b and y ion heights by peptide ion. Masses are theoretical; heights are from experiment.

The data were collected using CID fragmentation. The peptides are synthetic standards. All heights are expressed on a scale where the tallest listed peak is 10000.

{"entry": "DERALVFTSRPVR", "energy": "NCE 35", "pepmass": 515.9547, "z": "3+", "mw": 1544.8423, "peaks": {"175.1190": [3302, "y1"], "186.1237": [165, "y3^2+"], "201.0926": [346, "b3^2+"], "245.0768": [943, "b2"], "264.1743": [97, "y4^2+"], "274.1874": [246, "y2"], "293.1532": [230, "b5^2+"], "307.6903": [483, "y5^2+"], "342.6874": [732, "b6^2+"], "358.2141": [735, "y6^2+"], "371.2401": [3224, "y3"], "401.1779": [1468, "b3"], "416.2216": [846, "b7^2+"], "431.7483": [2083, "y7^2+"], "472.2150": [10000, "b4"], "481.2825": [3908, "y8^2+"], "510.2614": [7672, "b9^2+"], "527.3412": [248, "y4"], "537.8246": [3333, "y9^2+"], "573.3431": [8816, "y10^2+"], "585.2991": [1941, "b5"], "588.3120": [1756, "b10^2+"], "614.3733": [876, "y5"], "651.3937": [220, "y11^2+"], "684.3675": [4080, "b6"], "686.3726": [5810, "b12^2+"], "715.4210": [346, "y6"], "715.9150": [346, "y12^2+"], "831.4359": [1503, "b7"], "862.4894": [206, "y7"], "932.4836": [302, "b8"], "961.5578": [77, "y8"]}}

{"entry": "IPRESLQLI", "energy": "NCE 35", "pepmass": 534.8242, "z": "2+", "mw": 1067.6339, "peaks": {"211.1441": [72, "b2"], "245.1860": [2781, "y2"], "292.1635": [3, "b5^2+"], "348.7056": [34, "b6^2+"], "367.2452": [393, "b3"], "373.2445": [461, "y3"], "412.7349": [8813, "b7^2+"], "469.2769": [9829, "b8^2+"], "478.2822": [1996, "y8^2+"], "486.3286": [154, "y4"], "496.2878": [216, "b4"], "573.3607": [31, "y5"], "583.3198": [395, "b5"], "696.4039": [1506, "b6"], "702.4033": [95, "y6"], "824.4625": [10000, "b7"], "858.5043": [197, "y7"], "937.5466": [1619, "b8"], "955.5571": [416, "y8"]}}

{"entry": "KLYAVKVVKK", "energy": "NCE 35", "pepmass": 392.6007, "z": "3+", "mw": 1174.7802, "peaks": {"121.5968": [12, "b2^2+"], "138.1075": [7, "y2^2+"], "147.1128": [2128, "y1"], "203.1284": [48, "b3^2+"], "237.1759": [1807, "y4^2+"], "242.1863": [316, "b2"], "275.2078": [496, "y2"], "288.1812": [120, "b5^2+"], "301.2234": [686, "y5^2+"], "350.7576": [363, "y6^2+"], "374.2762": [3047, "y3"], "401.7629": [449, "b7^2+"], "405.2496": [288, "b3"], "451.2971": [496, "b8^2+"], "467.8078": [3213, "y8^2+"], "473.3446": [3416, "y4"], "476.2867": [925, "b4"], "515.3446": [7002, "b9^2+"], "524.3499": [10000, "y9^2+"], "575.3552": [1523, "b5"], "601.4396": [611, "y5"], "700.5080": [112, "y6"], "703.4501": [449, "b6"], "771.5451": [292, "y7"], "802.5186": [134, "b7"], "901.5870": [936, "b8"], "934.6084": [13, "y8"]}}

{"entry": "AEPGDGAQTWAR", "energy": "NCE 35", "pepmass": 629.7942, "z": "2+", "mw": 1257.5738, "peaks": {"201.0870": [57, "b2"], "246.1561": [44, "y2"], "298.1397": [4, "b3"], "355.1612": [8, "b4"], "366.6930": [1, "y6^2+"], "432.2354": [44, "y3"], "470.1881": [39, "b5"], "481.2279": [5, "y9^2+"], "527.2096": [26, "b6"], "529.7543": [10000, "y10^2+"], "533.2831": [98, "y4"], "594.2756": [50, "y11^2+"], "598.2467": [69, "b7"], "661.3416": [82, "y5"], "726.3053": [63, "b8"], "732.3787": [33, "y6"], "789.4002": [173, "y7"], "827.3530": [43, "b9"], "904.4272": [42, "y8"], "961.4486": [22, "y9"], "1013.4323": [56, "b10"], "1058.5013": [426, "y10"], "1084.4694": [38, "b11"]}}

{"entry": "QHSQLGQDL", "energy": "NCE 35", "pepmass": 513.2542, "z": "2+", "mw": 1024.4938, "peaks": {"241.1113": [14, "b4^2+"], "247.1288": [4304, "y2"], "266.1248": [480, "b2"], "297.6534": [27, "b5^2+"], "326.1641": [141, "b6^2+"], "353.1568": [337, "b3"], "375.1874": [698, "y3"], "390.1934": [865, "b7^2+"], "432.2089": [3298, "y4"], "447.7068": [10000, "b8^2+"], "481.2154": [2122, "b4"], "545.2930": [2003, "y5"], "594.2994": [5962, "b5"], "651.3209": [1284, "b6"], "673.3515": [237, "y6"], "760.3835": [691, "y7"], "779.3795": [6265, "b7"], "894.4064": [1415, "b8"], "897.4424": [282, "y8"]}}

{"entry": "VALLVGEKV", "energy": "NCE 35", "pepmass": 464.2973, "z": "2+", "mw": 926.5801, "peaks": {"171.1128": [2756, "b2"], "216.6263": [92, "y4^2+"], "246.1812": [1404, "y2"], "266.1605": [15, "y5^2+"], "284.1969": [3308, "b3"], "375.2238": [757, "y3"], "379.2445": [2280, "y7^2+"], "397.2809": [6997, "b4"], "405.7578": [5156, "b8^2+"], "432.2453": [10000, "y4"], "496.3493": [7812, "b5"], "531.3137": [8027, "y5"], "553.3708": [803, "b6"], "644.3978": [4683, "y6"], "682.4134": [3833, "b7"], "757.4818": [7705, "y7"], "810.5084": [6172, "b8"], "828.5189": [1169, "y8"]}}

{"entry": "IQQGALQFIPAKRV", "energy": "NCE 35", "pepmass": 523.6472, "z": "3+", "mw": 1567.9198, "peaks": {"237.1634": [1, "y4^2+"], "242.1499": [1650, "b2"], "274.1874": [30, "y2"], "285.6897": [254, "y5^2+"], "342.2318": [106, "y6^2+"], "370.2085": [501, "b3"], "402.2823": [18, "y3"], "415.7660": [147, "y7^2+"], "427.2299": [41, "b4"], "473.3195": [37, "y4"], "498.2671": [72, "b5"], "536.3373": [256, "y9^2+"], "570.3722": [1169, "y5"], "571.8558": [480, "y10^2+"], "600.3666": [2644, "y11^2+"], "611.3511": [43, "b6"], "648.3771": [6, "b12^2+"], "664.3959": [10000, "y12^2+"], "683.4563": [90, "y6"], "726.4277": [21, "b13^2+"], "728.4252": [1100, "y13^2+"], "739.4097": [110, "b7"], "830.5247": [108, "y7"], "886.4781": [229, "b8"], "958.5833": [24, "y8"], "999.5622": [29, "b9"], "1071.6674": [14, "y9"]}}

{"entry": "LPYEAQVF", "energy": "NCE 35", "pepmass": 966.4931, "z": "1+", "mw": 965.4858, "peaks": {"374.2074": [222, "b3"], "393.2133": [173, "y3"], "464.2504": [47, "y4"], "503.2500": [1044, "b4"], "574.2871": [1479, "b5"], "593.2930": [114, "y5"], "702.3457": [4546, "b6"], "756.3563": [815, "y6"], "801.4141": [10000, "b7"], "853.4091": [410, "y7"]}}

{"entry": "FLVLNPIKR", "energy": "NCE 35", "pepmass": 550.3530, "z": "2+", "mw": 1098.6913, "peaks": {"175.1190": [635, "y1"], "257.1790": [68, "y4^2+"], "261.1598": [6602, "b2"], "303.2139": [290, "y2"], "314.2005": [856, "y5^2+"], "360.2282": [3765, "b3"], "370.7425": [1001, "y6^2+"], "416.2980": [263, "y3"], "420.2767": [9736, "y7^2+"], "473.3122": [648, "b4"], "476.8188": [2473, "y8^2+"], "513.3508": [7358, "y4"], "587.3552": [836, "b5"], "627.3937": [7734, "y5"], "684.4079": [177, "b6"], "740.4777": [10000, "y6"], "797.4920": [273, "b7"], "839.5461": [8735, "y7"], "925.5870": [564, "b8"], "952.6302": [298, "y8"]}}

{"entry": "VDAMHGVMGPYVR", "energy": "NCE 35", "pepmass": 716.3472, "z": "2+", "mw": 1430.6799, "peaks": {"215.1026": [197, "b2"], "274.1874": [192, "y2"], "286.1397": [660, "b3"], "306.1339": [23, "b6^2+"], "417.1802": [200, "b4"], "421.1884": [83, "b8^2+"], "437.2507": [51, "y3"], "449.6991": [29, "b9^2+"], "498.2255": [101, "b10^2+"], "508.2607": [4380, "y9^2+"], "534.3035": [964, "y4"], "554.2391": [2522, "b5"], "573.7810": [1058, "y10^2+"], "579.7571": [109, "b11^2+"], "591.3250": [3877, "y5"], "609.2996": [5771, "y11^2+"], "611.2606": [1567, "b6"], "629.2914": [99, "b12^2+"], "666.8130": [1102, "y12^2+"], "710.3290": [1225, "b7"], "722.3654": [3491, "y6"], "821.4338": [1952, "y7"], "841.3695": [2041, "b8"], "878.4553": [10000, "y8"], "898.3910": [758, "b9"], "995.4437": [15, "b10"], "1015.5142": [3054, "y9"], "1146.5547": [186, "y10"], "1158.5071": [273, "b11"], "1217.5918": [130, "y11"], "1257.5754": [745, "b12"], "1332.6188": [6, "y12"]}}

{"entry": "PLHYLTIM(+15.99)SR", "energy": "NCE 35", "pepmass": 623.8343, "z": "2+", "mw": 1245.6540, "peaks": {"175.1190": [19, "y1"], "211.1441": [112, "b2"], "262.1510": [250, "y2"], "312.1627": [80, "y5^2+"], "312.6788": [23, "b5^2+"], "348.2030": [1161, "b3"], "363.2027": [101, "b6^2+"], "409.1864": [585, "y3"], "450.2364": [24, "y7^2+"], "493.2624": [654, "b8^2+"], "511.2664": [1399, "b4"], "518.7659": [10000, "y8^2+"], "522.2704": [921, "y4"], "575.3079": [834, "y9^2+"], "725.3981": [528, "b6"], "736.4022": [2961, "y6"], "838.4822": [210, "b7"], "899.4655": [3811, "y7"], "985.5176": [300, "b8"], "1036.5244": [748, "y8"], "1072.5496": [106, "b9"], "1149.6085": [17, "y9"]}}

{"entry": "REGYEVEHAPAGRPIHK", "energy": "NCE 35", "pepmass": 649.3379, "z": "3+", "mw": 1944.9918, "peaks": {"199.1315": [7, "y3^2+"], "284.1717": [118, "y2"], "286.1510": [55, "b2"], "318.1428": [26, "b5^2+"], "325.7085": [31, "y5^2+"], "343.1725": [33, "b3"], "354.2192": [43, "y6^2+"], "397.2558": [35, "y3"], "432.1983": [39, "b7^2+"], "438.2641": [831, "y8^2+"], "473.7827": [775, "y9^2+"], "494.3085": [238, "y4"], "500.7278": [10000, "b8^2+"], "536.2463": [6748, "b9^2+"], "542.3121": [1228, "y10^2+"], "584.7727": [394, "b10^2+"], "606.8334": [3208, "y11^2+"], "620.2913": [579, "b11^2+"], "635.2784": [806, "b5"], "656.3677": [66, "y12^2+"], "707.4311": [438, "y6"], "720.8890": [49, "y13^2+"], "726.8525": [737, "b13^2+"], "734.3468": [522, "b6"], "775.3790": [43, "b14^2+"], "778.4683": [326, "y7"], "802.4206": [63, "y14^2+"], "830.9313": [1111, "y15^2+"], "831.9210": [811, "b15^2+"], "863.3893": [2854, "b7"], "875.5210": [8633, "y8"], "895.4526": [187, "y16^2+"], "900.4504": [2651, "b16^2+"], "946.5581": [920, "y9"], "1000.4483": [518, "b8"], "1071.4854": [1121, "b9"], "1083.6171": [115, "y10"], "1168.5382": [36, "b10"], "1212.6597": [34, "y11"], "1239.5753": [8, "b11"], "1296.5967": [8, "b12"]}}

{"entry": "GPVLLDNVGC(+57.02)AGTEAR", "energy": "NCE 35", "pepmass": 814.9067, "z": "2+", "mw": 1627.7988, "peaks": {"246.1561": [459, "y2"], "254.1499": [194, "b3"], "367.2340": [615, "b4"], "375.1987": [471, "y3"], "411.1822": [52, "y8^2+"], "460.7164": [5, "y9^2+"], "476.2463": [626, "y4"], "480.3181": [1163, "b5"], "533.2678": [2520, "y5"], "575.2513": [25, "y11^2+"], "595.3450": [1377, "b6"], "604.3049": [2220, "y6"], "631.7933": [92, "y12^2+"], "688.3354": [1361, "y13^2+"], "709.3879": [322, "b7"], "737.8696": [118, "y14^2+"], "764.3356": [2373, "y7"], "786.3959": [199, "y15^2+"], "808.4564": [95, "b8"], "821.3571": [10000, "y8"], "865.4778": [546, "b9"], "920.4254": [2435, "y9"], "1025.5084": [819, "b10"], "1034.4684": [3628, "y10"], "1096.5455": [1169, "b11"], "1149.4954": [6128, "y11"], "1153.5670": [507, "b12"], "1254.6147": [354, "b13"], "1262.5793": [3218, "y12"], "1375.6635": [967, "y13"], "1383.6573": [589, "b14"], "1454.6945": [431, "b15"], "1474.7318": [100, "y14"]}}

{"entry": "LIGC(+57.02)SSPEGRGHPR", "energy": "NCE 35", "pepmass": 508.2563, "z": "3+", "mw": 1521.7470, "peaks": {"175.1190": [16, "y1"], "205.1190": [2, "y3^2+"], "227.1754": [535, "b2"], "272.1717": [12, "y2"], "284.1969": [67, "b3"], "311.6802": [7, "y5^2+"], "340.1910": [221, "y6^2+"], "404.7123": [17, "y7^2+"], "409.2306": [20, "y3"], "444.2275": [113, "b4"], "453.2386": [122, "y8^2+"], "466.2521": [25, "y4"], "496.7547": [734, "y9^2+"], "529.2584": [7, "b10^2+"], "531.2595": [32, "b5"], "540.2707": [809, "y10^2+"], "618.2916": [53, "b6"], "620.2860": [441, "y11^2+"], "622.3532": [11, "y5"], "626.2986": [21, "b12^2+"], "648.7968": [10000, "y12^2+"], "679.3747": [19, "y6"], "705.3387": [345, "y13^2+"], "715.3444": [11, "b7"], "808.4172": [7, "y7"], "844.3869": [49, "b8"], "901.4084": [1, "b9"], "905.4700": [1, "y8"]}}